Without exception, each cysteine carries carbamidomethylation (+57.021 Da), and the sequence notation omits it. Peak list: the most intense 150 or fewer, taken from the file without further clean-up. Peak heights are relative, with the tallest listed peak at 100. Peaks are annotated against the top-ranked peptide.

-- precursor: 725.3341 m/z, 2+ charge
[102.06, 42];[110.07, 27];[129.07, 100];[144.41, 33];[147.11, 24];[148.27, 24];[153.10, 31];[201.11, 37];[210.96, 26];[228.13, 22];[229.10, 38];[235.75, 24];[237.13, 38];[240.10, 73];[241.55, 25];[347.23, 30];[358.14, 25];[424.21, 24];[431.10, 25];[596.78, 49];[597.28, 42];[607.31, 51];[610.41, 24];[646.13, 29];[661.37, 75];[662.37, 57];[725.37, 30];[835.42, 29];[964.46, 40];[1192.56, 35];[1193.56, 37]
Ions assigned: 147.11 -> y1, 347.23 -> y3, 607.31 -> y5, 835.42 -> y7, 964.46 -> y8, 1192.56 -> y10, 596.78 -> y10++, 240.10 -> b2-H2O, 102.06 -> a1, 358.14 -> internal-PME, 597.28 -> y10++ iso1, 1193.56 -> y10 iso1
Putative peptide: EQPMEVEMESLK
Confidence: 99%
Modifications: none | Source protein: Perilipin (PLIN2, A0A671YVB0) | Order not shown by the fragments: E1-Q2, P3-M4, V6-E7, M8-E9, S10-L11

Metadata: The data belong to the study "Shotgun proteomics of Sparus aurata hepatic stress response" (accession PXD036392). The sample comes from Sparus aurata. Conditions of this sample: material: liver; trial: overcrowding; time: 54 days. The proteins underwent trypsin digestion. Spectra from Q Exactive.